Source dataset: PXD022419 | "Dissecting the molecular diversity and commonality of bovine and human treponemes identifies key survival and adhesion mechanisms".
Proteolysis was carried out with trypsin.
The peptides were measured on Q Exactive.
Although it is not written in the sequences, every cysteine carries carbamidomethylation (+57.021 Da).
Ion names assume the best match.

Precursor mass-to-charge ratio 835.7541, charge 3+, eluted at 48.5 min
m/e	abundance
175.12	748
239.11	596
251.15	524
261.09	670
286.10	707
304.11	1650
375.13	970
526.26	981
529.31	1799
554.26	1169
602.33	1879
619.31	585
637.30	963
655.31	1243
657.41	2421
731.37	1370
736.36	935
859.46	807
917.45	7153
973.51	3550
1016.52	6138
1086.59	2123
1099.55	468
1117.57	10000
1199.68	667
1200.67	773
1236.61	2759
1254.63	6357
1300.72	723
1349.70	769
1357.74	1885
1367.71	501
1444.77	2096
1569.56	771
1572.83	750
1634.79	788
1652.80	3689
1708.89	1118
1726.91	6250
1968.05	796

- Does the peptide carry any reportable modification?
  No reportable modification.

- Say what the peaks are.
  y1 = 175.12, b2 = 261.09, b3 = 375.13, y5 = 529.31, y6 = 657.41, y8 = 859.46, y9 = 973.51, y10 = 1086.59, y11 = 1199.68, y12 = 1300.72, y13 = 1357.74, y14 = 1444.77, y16 = 1572.83, y18-H2O = 1708.89, y18 = 1726.91, y21 = 1968.05

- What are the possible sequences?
  * MENYAGIGPGASGTLINSDKPSGIR	near certain

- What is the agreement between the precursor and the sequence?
  Error in ppm: +3.0 (calculated m/z 835.7516).

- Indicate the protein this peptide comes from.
  Coproporphyrinogen III oxidase family protein (FUT82_06265, A0A0B7GVA4, Treponema phagedenis), residues 254 to 278.

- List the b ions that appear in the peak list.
  b2 and b3.